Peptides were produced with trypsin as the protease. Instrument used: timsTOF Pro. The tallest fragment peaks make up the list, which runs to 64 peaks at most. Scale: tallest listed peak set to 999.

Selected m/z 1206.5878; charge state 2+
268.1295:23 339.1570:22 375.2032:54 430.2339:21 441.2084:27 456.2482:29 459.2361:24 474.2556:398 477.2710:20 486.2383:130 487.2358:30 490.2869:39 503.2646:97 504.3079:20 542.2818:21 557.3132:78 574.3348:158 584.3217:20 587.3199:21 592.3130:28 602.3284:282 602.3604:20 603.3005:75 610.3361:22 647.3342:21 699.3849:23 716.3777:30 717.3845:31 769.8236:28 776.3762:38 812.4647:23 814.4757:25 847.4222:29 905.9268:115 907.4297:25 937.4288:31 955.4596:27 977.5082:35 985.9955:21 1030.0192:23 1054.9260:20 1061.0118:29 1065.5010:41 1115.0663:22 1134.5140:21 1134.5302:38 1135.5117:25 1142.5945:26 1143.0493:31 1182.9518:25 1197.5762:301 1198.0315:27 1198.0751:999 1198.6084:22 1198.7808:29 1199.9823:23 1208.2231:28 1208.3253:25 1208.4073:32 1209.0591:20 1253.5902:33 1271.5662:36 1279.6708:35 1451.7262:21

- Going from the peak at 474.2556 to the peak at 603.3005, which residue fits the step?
  The match is glutamate (E): gap 129.0449, residue mass 129.0426.

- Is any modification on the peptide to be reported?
  No, there is none to report.

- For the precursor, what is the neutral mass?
  A neutral mass of 2411.161 Da follows from (m/z − 1.00728) × 2.

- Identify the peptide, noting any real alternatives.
  1. QGVAFVPISGWHGDNMIEPTEK, 0.99

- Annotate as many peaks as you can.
  268.1295 (b3-NH3); 375.2032 (internal-GVAF); 456.2482 (y4-H2O); 474.2556 (y4); 486.2383 (b5-NH3); 503.2646 (b5); 574.3348 (a6); 584.3217 (b6-H2O); 602.3284 (b6); 603.3005 (y5); 699.3849 (b7); 716.3777 (y6); 812.4647 (b8); 847.4222 (y7); 905.9268 (y16++); 955.4596 (y17++); 1142.5945 (b11); 1197.5762 (precursor-H2O++); 1198.0751 (precursor-NH3++); 1279.6708 (b12); 1451.7262 (b14)

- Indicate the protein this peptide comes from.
  Tr-type G domain-containing protein (XAT740_LOCUS4815, A0A813VIK8, Adineta ricciae), residues 186 to 207 (not unique: other genes encoding it, 6).

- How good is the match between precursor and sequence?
  The mass error is +1.3 ppm, as the calculated m/z is 1206.5863.